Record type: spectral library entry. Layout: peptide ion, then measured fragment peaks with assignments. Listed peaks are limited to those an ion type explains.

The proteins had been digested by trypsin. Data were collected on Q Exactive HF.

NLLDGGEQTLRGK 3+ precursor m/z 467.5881
129.102 = 42 <y1-H2O>
147.113 = 12 <y1>
159.077 = 10 <int GE-CO>
173.056 = 10 <int DG>
187.072 = 13 <int GE>
200.140 = 100 <a2>
201.123 = 14 <int LD-CO>
204.136 = 13 <y2>
228.133 = 15 <b2>
229.118 = 14 <int LD>
343.206 = 12 <y3-NH3>
360.235 = 15 <y3>
473.321 = 17 <y4>
574.368 = 45 <y5>
702.425 = 25 <y6>
945.510 = 26 <y9>
How sure: almost certain